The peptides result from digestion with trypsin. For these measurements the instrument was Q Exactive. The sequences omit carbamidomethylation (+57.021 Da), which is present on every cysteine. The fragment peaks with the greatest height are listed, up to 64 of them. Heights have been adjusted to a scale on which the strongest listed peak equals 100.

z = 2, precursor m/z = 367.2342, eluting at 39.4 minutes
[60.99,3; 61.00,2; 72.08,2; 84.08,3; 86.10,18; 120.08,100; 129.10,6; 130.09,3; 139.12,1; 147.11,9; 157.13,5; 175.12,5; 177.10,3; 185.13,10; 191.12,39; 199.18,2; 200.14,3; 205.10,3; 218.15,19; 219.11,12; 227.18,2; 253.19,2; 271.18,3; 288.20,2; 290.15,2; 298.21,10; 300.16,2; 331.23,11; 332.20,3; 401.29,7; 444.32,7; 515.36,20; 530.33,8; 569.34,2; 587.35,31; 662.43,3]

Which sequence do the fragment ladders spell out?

At charge 2+, a precursor m/z of 367.2342 gives a neutral mass of 732.454 Da.

y-ion ladder, read starting at the C-terminus, from H2O plus a proton (19.018):
y1 147.11: +128.09 = K
y2 218.15: +71.04 = A
y3 331.23: +113.08 = L/I
y4 444.32: +113.09 = L/I
y5 515.36: +71.04 = A
y6 662.43: +147.07 = F
From the final y ion to the full peptide (MH+): 71.03 = A

b ladder (N-terminus first), start = proton (1.007):
b2 219.11: +218.10 = a gap consistent with A + F
b3 290.15: +71.04 = A
b 587.35: +297.20 = residues left unassigned
Remainder from the last b ion to MH+ minus water: 128.10 = K

The match is AFAIIAK (calculated mass 732.453 Da). The steps do not tell L from I, so the letters chosen there are not shown by the ladders.

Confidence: confident, 99%
Marked peaks:
- 84.08: Imm-K-NH3
- 86.10: Imm-L/I
- 120.08: Imm-F
- 129.10: y1-H2O
- 130.09: y1-NH3
- 147.11: y1
- 157.13: int AI-CO
- 185.13: int AI
- 191.12: a2
- 199.18: int II-CO
- 200.14: y2-H2O
- 218.15: y2
- 219.11: b2
- 227.18: int II
- 290.15: b3
- 298.21: int AII
- 331.23: y3
- 332.20: int FAI
- 444.32: y4
- 515.36: y5
- 569.34: b6-H2O
- 587.35: b6
- 662.43: y6